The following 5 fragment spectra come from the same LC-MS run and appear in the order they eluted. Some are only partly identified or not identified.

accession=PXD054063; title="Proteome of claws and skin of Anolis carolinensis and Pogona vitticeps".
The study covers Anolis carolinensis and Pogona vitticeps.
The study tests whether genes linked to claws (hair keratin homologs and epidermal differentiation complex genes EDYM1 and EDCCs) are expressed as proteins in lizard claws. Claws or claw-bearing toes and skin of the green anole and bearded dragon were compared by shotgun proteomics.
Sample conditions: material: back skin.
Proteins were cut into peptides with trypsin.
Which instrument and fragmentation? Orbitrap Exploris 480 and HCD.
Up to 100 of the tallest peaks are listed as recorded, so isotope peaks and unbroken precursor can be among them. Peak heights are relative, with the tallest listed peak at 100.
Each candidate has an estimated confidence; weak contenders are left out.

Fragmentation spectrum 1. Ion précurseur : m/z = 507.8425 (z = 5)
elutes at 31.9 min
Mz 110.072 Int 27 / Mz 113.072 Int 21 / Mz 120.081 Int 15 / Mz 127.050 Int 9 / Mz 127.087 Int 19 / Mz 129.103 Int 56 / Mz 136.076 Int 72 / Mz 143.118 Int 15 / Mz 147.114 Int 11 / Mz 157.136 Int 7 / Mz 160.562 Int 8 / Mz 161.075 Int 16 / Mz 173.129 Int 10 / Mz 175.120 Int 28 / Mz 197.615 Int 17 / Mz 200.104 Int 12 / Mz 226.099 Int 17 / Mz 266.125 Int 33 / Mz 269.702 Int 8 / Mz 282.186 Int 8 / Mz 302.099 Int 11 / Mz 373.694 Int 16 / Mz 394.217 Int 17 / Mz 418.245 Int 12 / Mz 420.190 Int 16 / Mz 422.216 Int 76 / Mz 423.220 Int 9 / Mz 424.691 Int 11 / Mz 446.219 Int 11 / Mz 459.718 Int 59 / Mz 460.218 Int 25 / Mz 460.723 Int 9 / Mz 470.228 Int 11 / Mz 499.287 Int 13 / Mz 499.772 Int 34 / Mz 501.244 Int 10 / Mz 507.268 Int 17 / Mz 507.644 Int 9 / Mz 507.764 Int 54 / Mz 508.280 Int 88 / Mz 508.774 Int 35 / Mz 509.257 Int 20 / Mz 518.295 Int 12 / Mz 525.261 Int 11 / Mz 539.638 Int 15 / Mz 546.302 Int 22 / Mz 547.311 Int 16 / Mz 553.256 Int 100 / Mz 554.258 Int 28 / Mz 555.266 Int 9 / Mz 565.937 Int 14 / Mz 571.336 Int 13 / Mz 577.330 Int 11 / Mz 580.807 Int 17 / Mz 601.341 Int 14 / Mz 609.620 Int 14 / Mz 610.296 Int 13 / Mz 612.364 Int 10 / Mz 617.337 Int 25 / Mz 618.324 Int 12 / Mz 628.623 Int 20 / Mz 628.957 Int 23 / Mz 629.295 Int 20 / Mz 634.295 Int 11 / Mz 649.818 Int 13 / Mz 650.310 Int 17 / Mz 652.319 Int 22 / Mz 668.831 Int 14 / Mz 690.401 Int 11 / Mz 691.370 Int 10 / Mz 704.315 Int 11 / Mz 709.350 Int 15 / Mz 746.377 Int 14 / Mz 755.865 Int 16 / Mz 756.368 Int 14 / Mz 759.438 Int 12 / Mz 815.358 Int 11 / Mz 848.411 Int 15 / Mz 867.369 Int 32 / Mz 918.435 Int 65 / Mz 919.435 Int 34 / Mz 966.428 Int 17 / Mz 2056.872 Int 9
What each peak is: [(110.072, "Imm-H"), (136.076, "Imm-Y"), (175.120, "y1+"), (200.104, "int AQ"), (266.125, "b2+"), (302.099, "int GDE"), (373.694, "y6++"), (394.217, "a4+"), (418.245, "y3+"), (422.216, "b4+"), (423.220, "b4+ M+1"), (459.718, "y8++"), (460.218, "y8++ M+1"), (460.723, "y8++ M+2"), (525.261, "a5+"), (546.302, "y4+"), (547.311, "y4+ M+1"), (553.256, "b5+"), (554.258, "b5+ M+1"), (555.266, "b5+ M+2"), (565.937, "y15+++"), (609.620, "y16+++"), (617.337, "y5+"), (628.623, "y17+++"), (628.957, "y17+++ M+1"), (629.295, "y17+++ M+2"), (634.295, "y11++"), (652.319, "b6+"), (709.350, "b7+"), (746.377, "y6+"), (755.865, "y13++"), (756.368, "y13++ M+1"), (848.411, "y15++"), (918.435, "y8+"), (919.435, "y8+ M+1")]
Proposed peptide: HQGVMVGMGQKDSYVGDEAQS(fo)KR, probability 90%

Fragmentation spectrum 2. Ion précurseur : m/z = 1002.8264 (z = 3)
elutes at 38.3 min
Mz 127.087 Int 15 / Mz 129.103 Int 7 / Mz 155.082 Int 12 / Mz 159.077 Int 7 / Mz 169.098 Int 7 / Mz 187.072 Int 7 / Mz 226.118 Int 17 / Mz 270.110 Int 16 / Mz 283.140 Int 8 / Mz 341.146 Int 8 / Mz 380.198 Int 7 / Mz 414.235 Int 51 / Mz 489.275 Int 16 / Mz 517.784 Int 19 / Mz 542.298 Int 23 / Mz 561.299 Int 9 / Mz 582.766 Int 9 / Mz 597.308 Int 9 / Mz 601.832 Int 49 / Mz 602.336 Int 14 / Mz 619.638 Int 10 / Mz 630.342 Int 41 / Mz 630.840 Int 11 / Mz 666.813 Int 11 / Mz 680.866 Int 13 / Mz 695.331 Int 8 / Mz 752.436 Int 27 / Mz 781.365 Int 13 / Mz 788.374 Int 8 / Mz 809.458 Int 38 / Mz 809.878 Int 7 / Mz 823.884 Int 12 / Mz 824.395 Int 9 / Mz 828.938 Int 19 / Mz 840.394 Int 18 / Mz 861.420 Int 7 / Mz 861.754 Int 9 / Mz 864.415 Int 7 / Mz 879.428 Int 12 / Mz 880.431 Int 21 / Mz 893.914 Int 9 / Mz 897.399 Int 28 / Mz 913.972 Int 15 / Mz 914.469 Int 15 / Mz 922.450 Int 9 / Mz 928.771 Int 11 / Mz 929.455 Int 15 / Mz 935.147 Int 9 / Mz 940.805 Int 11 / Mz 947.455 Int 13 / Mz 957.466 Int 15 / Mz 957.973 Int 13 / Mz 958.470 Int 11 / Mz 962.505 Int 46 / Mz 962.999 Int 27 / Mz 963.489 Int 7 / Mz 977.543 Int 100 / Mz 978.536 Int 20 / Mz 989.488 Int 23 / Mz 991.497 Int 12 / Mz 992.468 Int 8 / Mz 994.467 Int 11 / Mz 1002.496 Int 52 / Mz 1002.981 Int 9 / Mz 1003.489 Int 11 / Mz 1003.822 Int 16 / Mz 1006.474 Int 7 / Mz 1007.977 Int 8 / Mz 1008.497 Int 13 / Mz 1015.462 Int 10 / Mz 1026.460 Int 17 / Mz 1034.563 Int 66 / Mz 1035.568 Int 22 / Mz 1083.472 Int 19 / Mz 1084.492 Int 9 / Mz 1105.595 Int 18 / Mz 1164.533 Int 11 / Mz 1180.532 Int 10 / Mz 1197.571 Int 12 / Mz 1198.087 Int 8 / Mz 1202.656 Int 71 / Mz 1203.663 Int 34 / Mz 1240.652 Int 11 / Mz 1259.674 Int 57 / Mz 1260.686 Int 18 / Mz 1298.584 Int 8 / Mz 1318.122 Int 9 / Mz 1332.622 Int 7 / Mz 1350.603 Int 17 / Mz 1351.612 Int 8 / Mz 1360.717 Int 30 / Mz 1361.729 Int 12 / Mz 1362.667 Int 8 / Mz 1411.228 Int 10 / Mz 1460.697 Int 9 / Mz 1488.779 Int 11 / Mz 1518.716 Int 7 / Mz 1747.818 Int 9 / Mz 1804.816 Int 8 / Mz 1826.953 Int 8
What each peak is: [(127.087, "int PG-CO"), (129.103, "y1-H2O+"), (155.082, "int PG"), (159.077, "a2+"), (169.098, "int PA"), (187.072, "b2+"), (226.118, "int AGP"), (270.110, "int PGD"), (283.140, "int GPAG"), (341.146, "b4+"), (414.235, "y4+"), (489.275, "y11++"), (517.784, "y12++"), (542.298, "y6+"), (601.832, "y14++"), (602.336, "y14++ M+1"), (630.342, "y15++"), (630.840, "y15++ M+1"), (680.866, "y16++"), (752.436, "y8+"), (809.458, "y9+"), (823.884, "b20++"), (828.938, "y20++"), (840.394, "b10+"), (893.914, "b22-H2O++"), (913.972, "y22++"), (914.469, "y22++ M+1"), (940.805, "y34+++"), (962.505, "y23++"), (962.999, "y23++ M+1"), (977.543, "y11+"), (1006.474, "b25-H2O++"), (1015.462, "b25++"), (1026.460, "b12+"), (1034.563, "y12+"), (1035.568, "y12+ M+1"), (1083.472, "b13+"), (1105.595, "y13+"), (1180.532, "b14+"), (1202.656, "y14+"), (1203.663, "y14+ M+1"), (1240.652, "y30++"), (1259.674, "y15+"), (1260.686, "y15+ M+1"), (1350.603, "b16+"), (1351.612, "b16+ M+1"), (1360.717, "y16+"), (1361.729, "y16+ M+1"), (1488.779, "y18+"), (1518.716, "b18+"), (1747.818, "b21+"), (1804.816, "b22+"), (1826.953, "y22+")]
Proposed peptide: GEPGDAGAKGDAGPP(ox)GPAGATGPAGPAGPIGAP(ox)GPK, probability 70%

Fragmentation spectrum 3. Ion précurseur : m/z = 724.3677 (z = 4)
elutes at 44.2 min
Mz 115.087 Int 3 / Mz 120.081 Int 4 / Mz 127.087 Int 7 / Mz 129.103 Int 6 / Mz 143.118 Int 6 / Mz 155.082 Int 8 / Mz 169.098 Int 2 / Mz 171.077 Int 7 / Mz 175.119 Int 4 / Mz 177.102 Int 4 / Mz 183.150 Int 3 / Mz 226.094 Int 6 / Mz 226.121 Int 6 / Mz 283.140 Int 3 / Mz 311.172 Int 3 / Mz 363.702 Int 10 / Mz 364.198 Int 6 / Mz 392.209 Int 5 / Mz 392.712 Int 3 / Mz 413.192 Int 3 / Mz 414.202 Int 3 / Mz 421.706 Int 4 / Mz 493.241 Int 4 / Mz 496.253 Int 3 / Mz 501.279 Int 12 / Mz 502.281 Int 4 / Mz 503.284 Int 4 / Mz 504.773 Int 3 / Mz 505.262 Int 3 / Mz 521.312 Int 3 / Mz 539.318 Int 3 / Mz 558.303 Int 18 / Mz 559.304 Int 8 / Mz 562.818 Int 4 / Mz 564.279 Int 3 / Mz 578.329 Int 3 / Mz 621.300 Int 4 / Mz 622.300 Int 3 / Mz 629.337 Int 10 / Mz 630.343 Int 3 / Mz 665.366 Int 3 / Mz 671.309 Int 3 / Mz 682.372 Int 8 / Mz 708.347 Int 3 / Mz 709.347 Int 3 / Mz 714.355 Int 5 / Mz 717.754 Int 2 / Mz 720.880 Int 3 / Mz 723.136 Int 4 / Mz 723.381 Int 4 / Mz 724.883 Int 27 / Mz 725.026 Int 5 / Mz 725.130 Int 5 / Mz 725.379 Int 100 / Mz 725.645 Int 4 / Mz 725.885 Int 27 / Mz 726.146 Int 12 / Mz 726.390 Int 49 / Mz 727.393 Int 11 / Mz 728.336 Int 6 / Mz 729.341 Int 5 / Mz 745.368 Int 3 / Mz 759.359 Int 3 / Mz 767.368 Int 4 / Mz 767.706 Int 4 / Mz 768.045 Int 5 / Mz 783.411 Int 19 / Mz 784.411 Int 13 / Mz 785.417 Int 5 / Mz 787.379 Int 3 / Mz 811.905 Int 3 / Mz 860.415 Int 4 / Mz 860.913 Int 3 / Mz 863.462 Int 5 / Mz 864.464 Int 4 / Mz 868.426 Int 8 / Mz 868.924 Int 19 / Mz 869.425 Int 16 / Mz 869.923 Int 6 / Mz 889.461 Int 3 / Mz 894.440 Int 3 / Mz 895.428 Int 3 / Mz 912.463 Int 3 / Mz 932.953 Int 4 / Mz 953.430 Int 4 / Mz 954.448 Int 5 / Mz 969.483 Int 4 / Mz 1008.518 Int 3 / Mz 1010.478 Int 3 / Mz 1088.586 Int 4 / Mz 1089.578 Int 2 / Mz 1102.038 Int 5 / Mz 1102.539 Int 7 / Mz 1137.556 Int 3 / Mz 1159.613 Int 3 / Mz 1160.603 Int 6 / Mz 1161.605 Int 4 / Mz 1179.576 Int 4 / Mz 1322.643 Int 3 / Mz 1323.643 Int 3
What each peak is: [(143.118, "a2+"), (175.119, "y1+"), (226.121, "int GPA"), (283.140, "int GPQ"), (311.172, "b4-H2O+"), (363.702, "y8++"), (392.209, "y9++"), (392.712, "y9++ M+1"), (414.202, "int P(ox)GDK"), (493.241, "int PP(ox)GPAG"), (496.253, "y11-NH3++"), (501.279, "y5+"), (502.281, "y5+ M+1"), (504.773, "y11++"), (521.312, "b6-H2O+"), (539.318, "b6+"), (558.303, "y6+"), (559.304, "y6+ M+1"), (578.329, "b7-H2O+"), (629.337, "y7+"), (630.343, "y7+ M+1"), (783.411, "y9+"), (784.411, "y9+ M+1"), (785.417, "y9+ M+2"), (811.905, "y18++"), (863.462, "b10+"), (864.464, "b10+ M+1"), (868.426, "y19++"), (894.440, "y10-NH3+"), (895.428, "y20-NH3++"), (1008.518, "y11+"), (1088.586, "b13+"), (1159.613, "b14+"), (1322.643, "y15+"), (1323.643, "y15+ M+1")]
Proposed peptide: GLTGPIGPP(ox)GPAGAP(ox)GDKGEAGPQGPAGPTGAR, probability 70%

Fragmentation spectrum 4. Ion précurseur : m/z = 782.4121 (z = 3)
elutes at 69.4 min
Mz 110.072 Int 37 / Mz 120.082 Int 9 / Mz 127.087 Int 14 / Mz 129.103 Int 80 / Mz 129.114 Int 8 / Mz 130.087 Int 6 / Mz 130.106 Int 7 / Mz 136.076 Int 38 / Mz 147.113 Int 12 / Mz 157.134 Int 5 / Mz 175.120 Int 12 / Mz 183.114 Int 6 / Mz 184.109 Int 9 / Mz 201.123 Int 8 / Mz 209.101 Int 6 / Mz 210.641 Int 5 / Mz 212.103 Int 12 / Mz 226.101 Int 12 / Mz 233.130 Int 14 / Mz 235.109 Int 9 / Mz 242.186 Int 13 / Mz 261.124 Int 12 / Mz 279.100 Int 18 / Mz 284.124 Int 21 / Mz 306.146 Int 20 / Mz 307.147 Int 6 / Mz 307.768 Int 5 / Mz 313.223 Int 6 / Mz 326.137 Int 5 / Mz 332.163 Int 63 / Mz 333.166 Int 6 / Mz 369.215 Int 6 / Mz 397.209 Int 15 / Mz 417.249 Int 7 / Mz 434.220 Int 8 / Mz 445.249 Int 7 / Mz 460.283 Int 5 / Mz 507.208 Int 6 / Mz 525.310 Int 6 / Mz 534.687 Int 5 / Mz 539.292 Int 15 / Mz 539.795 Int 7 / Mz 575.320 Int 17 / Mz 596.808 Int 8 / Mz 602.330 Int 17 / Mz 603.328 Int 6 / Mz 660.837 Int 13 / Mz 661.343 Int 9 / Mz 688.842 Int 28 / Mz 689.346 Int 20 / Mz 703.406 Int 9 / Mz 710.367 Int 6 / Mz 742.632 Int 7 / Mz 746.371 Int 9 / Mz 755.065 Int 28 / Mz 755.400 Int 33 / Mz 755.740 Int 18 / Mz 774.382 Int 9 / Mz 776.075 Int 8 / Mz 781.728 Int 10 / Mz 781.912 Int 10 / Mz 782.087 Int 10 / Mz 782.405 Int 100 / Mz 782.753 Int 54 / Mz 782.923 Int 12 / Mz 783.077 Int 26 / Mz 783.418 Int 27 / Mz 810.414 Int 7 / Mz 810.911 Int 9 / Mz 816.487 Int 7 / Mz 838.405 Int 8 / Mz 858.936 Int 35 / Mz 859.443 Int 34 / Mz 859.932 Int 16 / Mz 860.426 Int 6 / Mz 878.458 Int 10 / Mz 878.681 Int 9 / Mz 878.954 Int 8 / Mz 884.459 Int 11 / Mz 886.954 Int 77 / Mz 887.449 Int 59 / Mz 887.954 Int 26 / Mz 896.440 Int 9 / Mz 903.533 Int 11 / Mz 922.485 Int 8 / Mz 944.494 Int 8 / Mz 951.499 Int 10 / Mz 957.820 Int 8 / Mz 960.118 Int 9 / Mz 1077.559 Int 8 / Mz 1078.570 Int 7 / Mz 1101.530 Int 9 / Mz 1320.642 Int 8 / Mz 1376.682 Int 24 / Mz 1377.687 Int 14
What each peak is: [(129.114, "Imm-R"), (136.076, "Imm-Y"), (175.120, "y1+"), (233.130, "a2+"), (261.124, "b2+"), (284.124, "int PGE"), (313.223, "int ALK"), (332.163, "b3+"), (333.166, "b3+ M+1"), (397.209, "int PGEL"), (417.249, "a4+"), (445.249, "b4+"), (460.283, "y4+"), (575.320, "y5+"), (596.808, "y10++"), (688.842, "y12++"), (689.346, "y12++ M+1"), (703.406, "y6+"), (816.487, "y7+"), (838.405, "y15++"), (886.954, "y16++"), (887.449, "y16++ M+1"), (887.954, "y16++ M+2"), (903.533, "y8+"), (1077.559, "b20-NH3++"), (1376.682, "y12+"), (1377.687, "y12+ M+1")]
Proposed peptide: (+26)-YAALKPGELPSC(cam)ESLKDTIAR, probability 85%

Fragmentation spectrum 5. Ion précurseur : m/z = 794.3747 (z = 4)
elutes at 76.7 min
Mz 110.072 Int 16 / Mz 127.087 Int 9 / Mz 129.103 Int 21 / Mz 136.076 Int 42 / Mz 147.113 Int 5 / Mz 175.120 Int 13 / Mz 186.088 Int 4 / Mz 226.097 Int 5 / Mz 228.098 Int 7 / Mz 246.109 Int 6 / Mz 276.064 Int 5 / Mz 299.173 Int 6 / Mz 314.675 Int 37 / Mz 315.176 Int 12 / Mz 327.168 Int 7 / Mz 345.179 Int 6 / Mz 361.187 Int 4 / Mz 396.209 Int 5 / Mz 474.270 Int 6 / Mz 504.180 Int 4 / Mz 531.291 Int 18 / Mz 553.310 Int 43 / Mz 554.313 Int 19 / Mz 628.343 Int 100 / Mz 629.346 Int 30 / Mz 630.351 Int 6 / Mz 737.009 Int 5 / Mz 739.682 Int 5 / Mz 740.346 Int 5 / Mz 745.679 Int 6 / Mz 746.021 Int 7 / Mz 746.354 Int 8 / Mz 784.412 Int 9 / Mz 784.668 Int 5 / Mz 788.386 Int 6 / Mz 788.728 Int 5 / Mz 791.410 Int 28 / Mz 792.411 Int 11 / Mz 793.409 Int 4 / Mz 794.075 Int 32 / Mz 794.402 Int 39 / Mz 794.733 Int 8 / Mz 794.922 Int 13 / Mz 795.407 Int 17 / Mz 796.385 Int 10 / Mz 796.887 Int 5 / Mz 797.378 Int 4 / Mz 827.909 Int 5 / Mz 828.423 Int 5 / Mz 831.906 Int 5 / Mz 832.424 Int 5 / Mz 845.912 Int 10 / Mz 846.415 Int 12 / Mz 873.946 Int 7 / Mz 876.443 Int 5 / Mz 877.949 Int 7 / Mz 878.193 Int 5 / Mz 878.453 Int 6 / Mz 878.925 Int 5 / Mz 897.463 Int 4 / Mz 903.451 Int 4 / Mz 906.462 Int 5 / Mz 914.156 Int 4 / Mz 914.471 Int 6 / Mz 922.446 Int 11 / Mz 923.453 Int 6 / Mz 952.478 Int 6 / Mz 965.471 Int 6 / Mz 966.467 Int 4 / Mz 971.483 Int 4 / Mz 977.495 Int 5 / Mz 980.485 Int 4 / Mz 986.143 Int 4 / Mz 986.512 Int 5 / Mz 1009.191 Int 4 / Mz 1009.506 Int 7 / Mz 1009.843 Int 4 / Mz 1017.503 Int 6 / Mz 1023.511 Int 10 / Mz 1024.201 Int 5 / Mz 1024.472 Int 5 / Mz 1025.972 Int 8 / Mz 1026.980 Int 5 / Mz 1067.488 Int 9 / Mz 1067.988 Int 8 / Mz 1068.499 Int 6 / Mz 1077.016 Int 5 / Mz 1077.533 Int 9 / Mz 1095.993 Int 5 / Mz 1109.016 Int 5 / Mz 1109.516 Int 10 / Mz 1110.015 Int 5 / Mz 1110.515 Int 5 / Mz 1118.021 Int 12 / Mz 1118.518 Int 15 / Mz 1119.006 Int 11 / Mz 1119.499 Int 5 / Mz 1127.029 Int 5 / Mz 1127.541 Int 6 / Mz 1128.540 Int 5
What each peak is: [(136.076, "Imm-Y"), (175.120, "y1+"), (186.088, "int AN"), (276.064, "b2+"), (314.675, "y6++"), (315.176, "y6++ M+1"), (361.187, "y3+"), (396.209, "y7++"), (474.270, "y4+"), (504.180, "b4+"), (531.291, "y5+"), (628.343, "y6+"), (629.346, "y6+ M+1"), (630.351, "y6+ M+2"), (791.410, "y7+"), (792.411, "y7+ M+1"), (793.409, "y7+ M+2"), (796.385, "b13++"), (796.887, "b13++ M+1"), (845.912, "b14++"), (846.415, "b14++ M+1"), (922.446, "y8+"), (923.453, "y8+ M+1"), (1023.511, "y9+"), (1025.972, "b18++"), (1067.488, "b19-H2O++"), (1067.988, "b19-H2O++ M+1"), (1118.021, "b20-H2O++"), (1118.518, "b20-H2O++ M+1"), (1127.029, "b20++")]
Proposed peptide: C(cam)DIDIRKDLYANNVMS(fo)GGTTMYPGIADR, probability 35%